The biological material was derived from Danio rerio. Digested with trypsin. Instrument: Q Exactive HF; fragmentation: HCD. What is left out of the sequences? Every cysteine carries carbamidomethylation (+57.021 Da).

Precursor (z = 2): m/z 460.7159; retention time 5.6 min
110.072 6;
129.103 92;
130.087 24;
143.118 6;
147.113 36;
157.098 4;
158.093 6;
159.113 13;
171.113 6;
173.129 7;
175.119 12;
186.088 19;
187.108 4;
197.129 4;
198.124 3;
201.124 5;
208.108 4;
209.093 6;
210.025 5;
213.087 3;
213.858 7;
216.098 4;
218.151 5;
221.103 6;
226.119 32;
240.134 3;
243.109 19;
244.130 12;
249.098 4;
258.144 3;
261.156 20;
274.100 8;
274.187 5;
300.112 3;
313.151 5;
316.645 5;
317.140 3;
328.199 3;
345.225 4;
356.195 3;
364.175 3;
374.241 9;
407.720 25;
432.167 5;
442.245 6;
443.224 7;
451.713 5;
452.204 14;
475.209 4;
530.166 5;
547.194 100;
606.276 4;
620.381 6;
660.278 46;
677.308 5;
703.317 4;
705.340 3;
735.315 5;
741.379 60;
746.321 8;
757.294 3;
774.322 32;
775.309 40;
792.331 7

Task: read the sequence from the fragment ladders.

For the precursor at m/z 460.7159 in charge state 2+, the neutral mass is 919.417 Da.

Starting from water plus a proton (19.018), the y series reads from the C-terminus:
y1 147.113: +128.095 = K
y2 261.156: +114.043 = N
y3 374.241: +113.085 = L/I
Spacing between the final y ion and MH+: 546.18 = a gap (residues unknown)

b series, read from the N-terminus, starting from a proton (1.007):
b2 317.140: +316.133 = maybe C(+57.02) + R; order not shown
b3 432.167: +115.027 = D
b4 547.194: +115.027 = D
b5 660.278: +113.084 = L/I
b6 774.322: +114.044 = N
Subtracting water and the last b ion from MH+: 128.09 = K

Combined: [gap 316.133]DDLNK. These steps give only the mass of each gap. L is written for L/I.

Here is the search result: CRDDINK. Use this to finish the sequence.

316.133: C[Carbamidomethyl]R, 316.132 by calculation
Peptide mass: 919.418 Da (calculated).

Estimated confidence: 95%
Fragment assignments: 147.11 y1 | 261.16 y2 | 374.24 y3 | 317.14 b2 | 432.17 b3 | 547.19 b4 | 274.10 b4^2 | 660.28 b5 | 774.32 b6 | 129.10 y1-H2O | 130.09 y1-NH3 | 244.13 y2-NH3 | 300.11 b2-NH3 | 530.17 b4-NH3 | 757.29 b6-NH3 | 746.32 a6 | 451.71 precursor-H2O^2 | 452.20 precursor-NH3^2